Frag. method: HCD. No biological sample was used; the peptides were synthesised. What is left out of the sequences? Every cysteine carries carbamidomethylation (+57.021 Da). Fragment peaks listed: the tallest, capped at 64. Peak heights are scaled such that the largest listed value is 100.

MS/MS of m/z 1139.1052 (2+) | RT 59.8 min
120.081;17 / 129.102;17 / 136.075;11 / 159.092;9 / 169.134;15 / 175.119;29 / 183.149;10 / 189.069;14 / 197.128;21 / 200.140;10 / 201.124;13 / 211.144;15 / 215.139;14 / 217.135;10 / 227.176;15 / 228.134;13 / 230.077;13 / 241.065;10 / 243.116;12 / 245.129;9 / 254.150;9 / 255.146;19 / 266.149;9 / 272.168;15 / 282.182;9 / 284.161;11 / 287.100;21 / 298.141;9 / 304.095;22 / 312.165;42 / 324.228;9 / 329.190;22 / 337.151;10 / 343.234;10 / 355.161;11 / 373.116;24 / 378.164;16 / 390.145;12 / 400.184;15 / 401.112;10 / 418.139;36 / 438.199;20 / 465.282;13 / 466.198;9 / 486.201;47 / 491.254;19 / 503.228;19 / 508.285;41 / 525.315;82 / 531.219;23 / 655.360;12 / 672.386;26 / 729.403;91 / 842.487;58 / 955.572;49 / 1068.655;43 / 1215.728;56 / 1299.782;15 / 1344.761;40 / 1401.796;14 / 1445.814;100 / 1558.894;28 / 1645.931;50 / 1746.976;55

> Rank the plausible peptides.
MGDNITSITEFLLLGFPVGPR - near certain

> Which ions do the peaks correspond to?
1445.814 → y13+
729.403 → y7+
525.315 → y5+
842.487 → y8+
1215.728 → y11+
1746.976 → y16+
1645.931 → y15+
955.572 → y9+
1068.655 → y10+
312.165 → y3-NH3+
508.285 → y5-NH3+
1344.761 → y12+
418.139 → b4+
175.119 → y1+
1558.894 → y14+
672.386 → y6+
531.219 → b5+
329.190 → y3+
304.095 → b3+
287.100 → GDN internal
197.128 → PV internal
503.228 → a5+
255.146 → y2-NH3+
120.081 → F immonium
378.164 → TEF internal
169.134 → PV-CO internal
400.184 → GDNI internal
227.176 → LL internal
272.168 → y2+
215.139 → IT internal
189.069 → b2+
201.124 → SI internal
230.077 → DN internal
228.134 → NI internal
655.360 → y6-NH3+
390.145 → a4+
401.112 → b4-NH3+
200.140 → NI-CO internal
217.135 → FP-CO internal
254.150 → PVG internal
245.129 → FP internal

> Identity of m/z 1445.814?
Ion y13+ is the peak at m/z 1445.814: the last 13 residues (TEFLLLGFPVGPR), charge 1+.